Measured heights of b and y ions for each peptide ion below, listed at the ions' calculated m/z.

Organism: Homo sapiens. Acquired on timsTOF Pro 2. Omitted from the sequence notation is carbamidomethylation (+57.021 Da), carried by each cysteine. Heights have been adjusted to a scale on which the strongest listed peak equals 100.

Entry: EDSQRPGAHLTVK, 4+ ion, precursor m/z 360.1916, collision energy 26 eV
246.18 100 <y2+>
347.23 88 <y3+>
411.75 62 <y8++>
597.37 61 <y5+>
668.41 59 <y6+>
597.34 47 <y11++>
725.43 35 <y7+>
460.31 34 <y4+>

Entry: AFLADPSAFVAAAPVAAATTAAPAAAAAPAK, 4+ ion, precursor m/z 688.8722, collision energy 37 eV
528.31 100 <y6+>
386.24 90 <y4+>
702.35 80 <b7+>
773.38 73 <b8+>
838.48 67 <y10+>
767.44 62 <y9+>
909.52 60 <y11+>
599.35 56 <y7+>
920.45 55 <b9+>
1161.59 52 <b12+>
1253.68 50 <y15+>
518.26 49 <b5+>
1111.61 47 <y13+>
384.22 13 <y9++>

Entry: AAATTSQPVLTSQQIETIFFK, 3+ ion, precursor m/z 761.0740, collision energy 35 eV
577.32 100 <y9++>
655.38 82 <y5+>
897.51 80 <y7+>
825.96 77 <y14++>
671.36 71 <y11++>
503.25 68 <b6+>
294.18 67 <y2+>
441.25 67 <y3+>
1341.70 66 <y11+>
827.43 64 <b9+>
631.30 61 <b7+>
940.51 58 <b10+>
315.17 54 <b4+>
1153.63 51 <y9+>
1025.57 49 <y8+>
554.33 48 <y4+>
784.42 47 <y6+>
1041.56 41 <b11+>
1240.66 31 <y10+>
1256.65 29 <b13+>
416.21 7 <b5+>

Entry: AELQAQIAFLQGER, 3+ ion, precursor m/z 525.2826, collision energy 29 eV
489.24 100 <y4+>
513.27 91 <b5+>
361.18 81 <y3+>
442.23 74 <b4+>
641.33 58 <b6+>
749.39 56 <y6+>
820.43 54 <y7+>
602.33 44 <y5+>

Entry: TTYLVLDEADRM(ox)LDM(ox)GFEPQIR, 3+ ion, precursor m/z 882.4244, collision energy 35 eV
1084.01 100 <y18++>
642.36 83 <y5+>
479.25 67 <b4+>
1140.55 64 <y19++>
993.48 41 <y8+>
366.17 26 <b3+>
578.32 8 <b5+>
1034.48 8 <y17++>

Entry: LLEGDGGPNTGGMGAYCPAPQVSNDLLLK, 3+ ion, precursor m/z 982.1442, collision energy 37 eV
647.87 100 <y12++>
260.20 87 <y2+>
601.39 79 <y5+>
642.31 73 <b7+>
1126.65 64 <y10+>
563.83 57 <y10++>
356.22 52 <b3+>
486.36 47 <y4+>
1294.74 45 <y12+>
727.89 44 <y13++>
715.43 42 <y6+>
954.45 40 <b10+>
1617.83 40 <y14+>
528.27 39 <b5+>
995.99 35 <y19++>
1199.54 31 <b13+>
1327.59 31 <b15+>
1068.50 22 <b12+>
802.47 20 <y7+>
901.54 19 <y8+>
853.41 17 <b9+>
1490.66 16 <b16+>
873.45 12 <y16++>

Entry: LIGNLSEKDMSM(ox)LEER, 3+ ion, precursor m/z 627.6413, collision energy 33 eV
827.87 100 <y14++>
685.80 82 <y11++>
1026.42 77 <y8+>
347.17 75 <y5++>
884.42 73 <y15++>
398.24 69 <b4+>
780.36 45 <y6+>
433.20 41 <y3+>
546.29 25 <y4+>
693.32 18 <y5+>

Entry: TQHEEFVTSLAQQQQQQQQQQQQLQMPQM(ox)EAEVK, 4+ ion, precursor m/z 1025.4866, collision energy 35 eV
474.23 100 <y8++>
539.75 100 <y9++>
724.35 95 <y12++>
686.33 81 <b12++>
1078.49 80 <y9+>
814.39 76 <b14++>
622.30 74 <b11++>
603.78 69 <y10++>
1006.48 66 <b17++>
575.30 62 <y5+>
586.78 59 <b10++>
972.44 55 <b8+>
1511.22 55 <b25++>
446.26 53 <y4+>
496.22 52 <b4+>
1070.51 52 <b18++>
1576.74 50 <b26++>
1428.67 49 <y23++>
878.42 49 <b15++>
1236.58 49 <y20++>
942.45 48 <b16++>
1108.53 48 <y18++>
1319.63 46 <y11+>
660.32 45 <y11++>
850.40 43 <y7+>
1364.64 43 <y22++>
1499.71 42 <b13+>
1172.55 41 <y19++>
947.45 39 <y8+>
625.26 36 <b5+>
788.38 35 <y13++>
1243.60 31 <b11+>
1206.55 27 <y10+>
772.33 23 <b6+>
871.39 15 <b7+>

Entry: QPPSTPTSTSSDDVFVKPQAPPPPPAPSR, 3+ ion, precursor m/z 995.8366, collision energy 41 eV
670.38 100 <y13++>
1380.70 75 <y27++>
1211.65 64 <y12+>
624.35 62 <y6+>
915.50 44 <y9+>
958.01 40 <y18++>
1238.13 34 <y24++>
1339.75 32 <y13+>

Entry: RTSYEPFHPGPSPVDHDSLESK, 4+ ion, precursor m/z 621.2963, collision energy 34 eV
509.74 100 <b8++>
881.42 98 <b7+>
834.39 76 <b15++>
637.29 69 <b5+>
732.85 68 <y14++>
408.20 67 <y7++>
563.77 59 <y10++>
678.82 55 <b12++>
684.33 54 <y13++>
678.33 42 <y6+>
465.71 38 <y8++>
345.19 36 <b3+>
930.42 34 <y8+>
508.25 33 <b4+>
476.27 31 <y4+>
234.14 29 <y2+>
776.88 27 <b14++>
586.78 27 <b10++>
815.39 25 <y7+>
1018.47 23 <b8+>
563.30 22 <y5+>
363.19 21 <y3+>
655.81 21 <y12++>
1126.54 20 <y10+>
734.35 18 <b6+>
1213.57 18 <y11+>
1029.48 14 <y9+>
367.68 6 <b6++>

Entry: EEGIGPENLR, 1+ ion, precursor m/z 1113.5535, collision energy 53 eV
429.20 100 <b4+>
712.31 71 <b7+>
984.51 66 <y9+>
855.47 62 <y8+>
486.22 37 <b5+>
939.44 32 <b9+>

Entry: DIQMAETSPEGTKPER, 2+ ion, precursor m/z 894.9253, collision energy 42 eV
357.18 100 <b3+>
1230.60 76 <y11+>
401.21 68 <y3+>
1301.63 66 <y12+>
816.42 58 <y7+>
559.25 53 <b5+>
1432.67 52 <y13+>
1101.55 49 <y10+>
688.30 48 <b6+>
687.38 39 <y6+>
913.47 36 <y8+>
789.34 35 <b7+>
1000.51 32 <y9+>

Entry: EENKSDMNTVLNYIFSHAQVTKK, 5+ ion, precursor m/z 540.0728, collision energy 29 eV
579.84 100 <y10++>
824.46 85 <y14++>
718.39 70 <y12++>
1045.58 67 <y9+>
523.29 66 <y9++>
674.42 59 <y6+>
603.38 58 <y5+>
948.37 54 <b8+>
1158.66 51 <y10+>
898.51 51 <y8+>
475.32 49 <y4+>